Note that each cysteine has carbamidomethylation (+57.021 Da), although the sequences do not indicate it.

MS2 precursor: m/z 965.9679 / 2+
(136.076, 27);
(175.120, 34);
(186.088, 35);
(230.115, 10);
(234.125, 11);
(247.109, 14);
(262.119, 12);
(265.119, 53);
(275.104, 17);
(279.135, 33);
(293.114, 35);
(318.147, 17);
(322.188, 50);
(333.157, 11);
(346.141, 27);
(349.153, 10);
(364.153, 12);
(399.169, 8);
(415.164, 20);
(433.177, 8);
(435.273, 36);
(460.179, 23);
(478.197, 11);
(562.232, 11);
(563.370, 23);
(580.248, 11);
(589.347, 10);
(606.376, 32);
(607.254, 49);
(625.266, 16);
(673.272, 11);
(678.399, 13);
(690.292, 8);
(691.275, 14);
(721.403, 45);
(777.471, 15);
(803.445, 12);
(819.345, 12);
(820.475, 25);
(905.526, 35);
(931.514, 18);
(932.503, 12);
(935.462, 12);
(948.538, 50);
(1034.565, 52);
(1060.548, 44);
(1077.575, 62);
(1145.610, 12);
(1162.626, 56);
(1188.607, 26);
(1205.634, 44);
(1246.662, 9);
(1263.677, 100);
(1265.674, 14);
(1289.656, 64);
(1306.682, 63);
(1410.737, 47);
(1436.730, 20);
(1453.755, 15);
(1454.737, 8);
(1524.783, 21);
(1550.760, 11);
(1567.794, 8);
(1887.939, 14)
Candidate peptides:
* EYANFTQEQVDK[Carbamyl]IFR (strong)
Modifications: carbamylation on K12
Elemental formula: C86H127N23O28
Calculated monoisotopic mass: 1929.9221 Da
Precursor mass error: -0.4 ppm
Share of listed intensity explained: 64%
Neutral mass: 1929.921 Da
Fragment ions: 136.076 imm Y; 175.120 y1; 186.088 int(AN); 230.115 int(TQ); 234.125 int(NF-CO); 262.119 int(NF); 265.119 a2; 275.104 b2-H2O; 293.114 b2; 322.188 y2; 333.157 int(ANF); 346.141 b3-H2O; 349.153 int(YAN); 364.153 b3; 435.273 y3; 460.179 b4-H2O; 478.197 b4; 589.347 y4-NH3; 606.376 y4; 607.254 b5-H2O; 625.266 b5; 721.403 y5; 803.445 y6-NH3; 820.475 y6; 931.514 y7-NH3; 932.503 y7-NH3 isotope; 948.538 y7; 1060.548 y8-NH3; 1077.575 y8; 1188.607 y9-NH3; 1205.634 y9; 1289.656 y10-NH3; 1306.682 y10; 1436.730 y11-NH3; 1453.755 y11; 1454.737 y11 isotope; 1550.760 y12-NH3; 1567.794 y12

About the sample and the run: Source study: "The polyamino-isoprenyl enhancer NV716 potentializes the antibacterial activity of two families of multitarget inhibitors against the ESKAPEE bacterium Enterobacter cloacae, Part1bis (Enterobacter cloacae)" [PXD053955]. Sample species: Enterobacter cloacae. Sample details: strain: ATCC 23355; material: cell lysate; extract: streptavidin enrichment of click-labelled proteins. Enzymatic digestion was performed using trypsin. Instrument of acquisition: Q Exactive Plus. Charge deconvolution was applied to those fragments whose charge was readable.